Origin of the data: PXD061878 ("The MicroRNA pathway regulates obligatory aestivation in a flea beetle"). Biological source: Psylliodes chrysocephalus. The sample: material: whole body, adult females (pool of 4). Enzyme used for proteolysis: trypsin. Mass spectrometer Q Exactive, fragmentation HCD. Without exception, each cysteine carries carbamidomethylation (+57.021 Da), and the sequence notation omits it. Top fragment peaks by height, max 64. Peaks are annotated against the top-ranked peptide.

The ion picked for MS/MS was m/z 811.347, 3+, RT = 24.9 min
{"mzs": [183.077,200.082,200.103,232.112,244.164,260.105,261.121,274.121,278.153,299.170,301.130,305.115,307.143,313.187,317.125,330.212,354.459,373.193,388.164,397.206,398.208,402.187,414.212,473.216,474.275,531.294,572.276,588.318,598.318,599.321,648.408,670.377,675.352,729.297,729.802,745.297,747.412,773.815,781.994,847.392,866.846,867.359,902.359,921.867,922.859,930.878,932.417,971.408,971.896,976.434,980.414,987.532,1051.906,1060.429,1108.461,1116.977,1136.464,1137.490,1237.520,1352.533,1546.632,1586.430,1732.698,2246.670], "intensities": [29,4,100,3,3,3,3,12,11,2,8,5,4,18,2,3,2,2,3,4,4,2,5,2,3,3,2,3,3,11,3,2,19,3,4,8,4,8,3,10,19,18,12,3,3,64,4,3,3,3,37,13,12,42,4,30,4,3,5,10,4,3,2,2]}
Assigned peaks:
278.153 → y2
474.275 → y4
531.294 → y5
588.318 → y6
675.352 → y7
847.392 → y9
976.434 → y10
1136.464 → y11
1237.520 → y12
1352.533 → y13
745.297 → y14++
1546.632 → y15
773.815 → y15++
1732.698 → y17
866.846 → y17++
902.359 → y18++
930.878 → y19++
980.414 → y20++
1060.429 → y21++
1116.977 → y22++
200.103 → b2
313.187 → b3
473.216 → b4
572.276 → b5
922.859 → b18++
921.867 → y19-H2O++
971.408 → y20-H2O++
971.896 → y20-NH3++
1051.906 → y21-NH3++
1108.461 → y22-NH3++
183.077 → b2-NH3
232.112 → internal CV-CO
260.105 → internal CV
274.121 → internal IC
317.125 → internal CVG
388.164 → internal CVGA
Top candidate: AQICVGAGEGHDTCEGDSGGPVMK (confidence 99%)
Modifications: only the fixed ones; Elemental formula: C96H154N30O38S3; Theoretical neutral mass: 2431.0202 Da; Matched intensity: 80%; Bonds covered: 18 of 23; Precursor neutral mass: 2431.019 Da